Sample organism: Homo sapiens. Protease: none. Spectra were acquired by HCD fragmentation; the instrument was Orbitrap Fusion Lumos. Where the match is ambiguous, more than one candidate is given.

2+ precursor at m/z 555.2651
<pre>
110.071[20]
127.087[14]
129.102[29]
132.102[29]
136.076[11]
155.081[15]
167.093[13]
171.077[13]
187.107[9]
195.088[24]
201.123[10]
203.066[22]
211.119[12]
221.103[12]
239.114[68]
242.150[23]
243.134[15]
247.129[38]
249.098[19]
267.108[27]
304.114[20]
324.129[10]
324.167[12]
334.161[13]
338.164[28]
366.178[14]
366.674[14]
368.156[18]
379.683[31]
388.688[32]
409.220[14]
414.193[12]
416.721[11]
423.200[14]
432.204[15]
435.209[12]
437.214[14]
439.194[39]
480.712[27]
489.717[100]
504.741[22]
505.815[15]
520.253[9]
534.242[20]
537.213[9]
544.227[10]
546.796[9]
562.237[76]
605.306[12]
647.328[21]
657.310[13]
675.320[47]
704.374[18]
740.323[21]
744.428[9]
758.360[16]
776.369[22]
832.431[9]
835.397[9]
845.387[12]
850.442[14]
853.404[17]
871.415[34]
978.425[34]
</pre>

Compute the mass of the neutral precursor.
(m/z − 1.00728) × 2 = 1108.516 Da.

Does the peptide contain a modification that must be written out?
Negative.

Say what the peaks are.
imm. H = 110.07 | y1 = 132.10 | int GH-CO = 167.09 | int GH = 195.09 | int SD = 203.07 | a2 = 211.12 | b2-H2O = 221.10 | b2 = 239.11 | y2 = 247.13 | int HE-H2O = 249.10 | int HE = 267.11 | int TSD = 304.11 | int HEG = 324.13 | y3 = 334.16 | b6^2+ = 338.16 | b3 = 368.16 | b7-H2O^2+ = 379.68 | b7^2+ = 388.69 | int GHIT = 409.22 | b8-H2O^2+ = 423.20 | b8^2+ = 432.20 | y4 = 435.21 | int EGHI = 437.21 | b9-H2O^2+ = 480.71 | b9^2+ = 489.72 | y9^2+ = 504.74 | a5 = 534.24 | b5-H2O = 544.23 | b5 = 562.24 | a6 = 647.33 | b6-H2O = 657.31 | b6 = 675.32 | b7-H2O = 758.36 | b7 = 776.37 | b8-H2O = 845.39 | y8-H2O = 853.40 | y8 = 871.42 | b9 = 978.43

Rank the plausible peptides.
THEGHITSDL 0.99

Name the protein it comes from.
V-type proton ATPase subunit S1 (ATP6AP1, Q15904), residues 63 to 72.

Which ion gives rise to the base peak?
It is b9^2+ at m/z 489.717: the first 9 residues (THEGHITSD), charge 2+.

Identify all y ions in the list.
y1, y2, y3, y4, y8 and y9.